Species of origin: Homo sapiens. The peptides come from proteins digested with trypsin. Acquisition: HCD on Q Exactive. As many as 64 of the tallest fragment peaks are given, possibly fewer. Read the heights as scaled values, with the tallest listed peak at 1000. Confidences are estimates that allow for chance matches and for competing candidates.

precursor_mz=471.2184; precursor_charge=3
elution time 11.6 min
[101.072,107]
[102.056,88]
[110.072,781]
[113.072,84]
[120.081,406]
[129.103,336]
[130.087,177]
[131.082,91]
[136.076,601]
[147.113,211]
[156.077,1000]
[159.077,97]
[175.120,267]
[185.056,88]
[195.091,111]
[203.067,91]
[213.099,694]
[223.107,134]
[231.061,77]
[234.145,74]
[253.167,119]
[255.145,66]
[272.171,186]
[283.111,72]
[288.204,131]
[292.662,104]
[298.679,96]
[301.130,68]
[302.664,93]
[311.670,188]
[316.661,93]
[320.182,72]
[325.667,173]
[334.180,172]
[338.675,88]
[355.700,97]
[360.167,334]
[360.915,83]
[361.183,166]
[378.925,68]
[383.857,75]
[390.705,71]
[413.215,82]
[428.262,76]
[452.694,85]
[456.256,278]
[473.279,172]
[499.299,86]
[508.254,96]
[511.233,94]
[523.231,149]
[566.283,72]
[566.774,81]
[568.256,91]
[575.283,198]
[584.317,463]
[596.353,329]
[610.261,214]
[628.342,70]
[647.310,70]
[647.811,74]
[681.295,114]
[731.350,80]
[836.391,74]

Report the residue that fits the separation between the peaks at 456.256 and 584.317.
The interval measures 128.061 and matches glutamine (Q), residue mass 128.059.

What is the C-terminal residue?
Histidine, symbol H.

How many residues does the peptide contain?
12 residues.

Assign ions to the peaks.
156.077 (y1); 213.099 (y2); 360.167 (y3); 523.231 (y4); 610.261 (y5); 681.295 (y6); 456.256 (b4); 584.317 (b5); 292.662 (b5 2+); 731.350 (b6); 253.167 (b2-NH3); 428.262 (a4); 131.082 (AS-CO internal); 159.077 (AS internal); 101.072 (immonium Q); 102.056 (immonium E); 110.072 (immonium H); 120.081 (immonium F); 136.076 (immonium Y)

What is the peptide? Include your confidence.
LRGEQM[+15.9949]ASYFGH
Confidence in the match: 0.99

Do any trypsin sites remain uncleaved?
Missed sites: 1, after R2.